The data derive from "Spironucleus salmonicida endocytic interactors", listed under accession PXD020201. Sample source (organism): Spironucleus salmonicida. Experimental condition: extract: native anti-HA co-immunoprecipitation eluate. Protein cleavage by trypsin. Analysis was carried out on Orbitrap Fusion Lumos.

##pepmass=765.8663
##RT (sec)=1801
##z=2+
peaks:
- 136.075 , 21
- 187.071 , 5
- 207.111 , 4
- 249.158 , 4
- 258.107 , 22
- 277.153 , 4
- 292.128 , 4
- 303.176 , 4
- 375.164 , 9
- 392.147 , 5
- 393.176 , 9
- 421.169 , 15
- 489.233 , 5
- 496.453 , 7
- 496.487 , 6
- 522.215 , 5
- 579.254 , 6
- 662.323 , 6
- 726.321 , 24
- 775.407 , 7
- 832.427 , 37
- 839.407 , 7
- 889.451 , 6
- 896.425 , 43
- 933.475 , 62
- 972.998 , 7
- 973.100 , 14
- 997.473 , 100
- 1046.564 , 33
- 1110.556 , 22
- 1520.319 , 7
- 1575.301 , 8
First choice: EGAYITGLFM(+15.99)EGAR 0.99
Modifications: oxidation on M10 | Formula: C67H103N17O22S | Calculated mass: 1529.7184 Da | Error: -0.2 ppm | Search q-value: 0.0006 | Measured neutral mass: 1529.718 Da | Residues the ladder does not order: E1-G2, M10-E11, G12-R14
Peak labels:
* 303.18 = y3 +GAR
* 579.25 = y5 +M(+15.99)E
* 726.32 = y6 +F
* 839.41 = y7 +L
* 896.43 = y8 +G
* 997.47 = y9 +T
* 1110.56 = y10 +I
* 187.07 = b2 +EG
* 258.11 = b3 +A
* 421.17 = b4 +Y
* 662.32 = y6-CH4SO
* 775.41 = y7-CH4SO
* 832.43 = y8-CH4SO
* 933.48 = y9-CH4SO
* 1046.56 = y10-CH4SO
* 393.18 = a4
* 249.16 = internal-YI-CO
* 277.15 = internal-YI
* 292.13 = internal-GAY
* 136.08 = imm. Y